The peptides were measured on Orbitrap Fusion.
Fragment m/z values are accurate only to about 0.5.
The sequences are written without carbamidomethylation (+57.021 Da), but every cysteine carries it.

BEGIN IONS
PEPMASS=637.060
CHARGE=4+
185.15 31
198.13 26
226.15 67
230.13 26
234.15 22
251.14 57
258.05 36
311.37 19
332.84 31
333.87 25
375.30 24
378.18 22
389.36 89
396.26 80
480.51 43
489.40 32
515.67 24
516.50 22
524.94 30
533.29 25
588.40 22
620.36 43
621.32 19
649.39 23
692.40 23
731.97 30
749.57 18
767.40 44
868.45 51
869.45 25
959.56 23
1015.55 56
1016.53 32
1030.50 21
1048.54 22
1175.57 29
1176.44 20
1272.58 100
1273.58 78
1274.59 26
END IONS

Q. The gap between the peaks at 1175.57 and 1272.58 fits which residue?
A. The difference is 97.01, which corresponds to proline (P), residue mass 97.05.

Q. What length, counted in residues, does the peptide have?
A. A total of 21 residues.

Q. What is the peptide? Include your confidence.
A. LHNFHQLSAPQPCFTFSHPNR[Label:13C(6)15N(4)] - 0.99

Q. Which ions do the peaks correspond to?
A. {"185.15": "y1", "234.15": "b2-NH3", "251.14": "b2", "378.18": "y3-H2O", "389.36": "b6²⁺", "396.26": "y3", "489.40": "b8²⁺", "524.94": "b9²⁺", "533.29": "y4", "588.40": "y9²⁺", "620.36": "y5", "621.32": "y5 iso1", "649.39": "b5", "749.57": "y12²⁺", "767.40": "y6", "868.45": "y7", "869.45": "y7 iso1", "959.56": "b8-H2O", "1015.55": "y8", "1016.53": "y8 iso1", "1030.50": "b9-H2O", "1048.54": "b9", "1175.57": "y9", "1176.44": "y9 iso1", "1272.58": "y10", "1273.58": "y10 iso1"}

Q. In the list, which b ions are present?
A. b2, b5, b6, b8 and b9.

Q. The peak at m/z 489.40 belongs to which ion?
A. It is b8²⁺ at m/z 489.40: the first 8 residues (LHNFHQLS), charge 2+.

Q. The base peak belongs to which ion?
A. That's y10 at m/z 1272.58, in other words the last 10 residues (PCFTFSHPNR), charge 1+.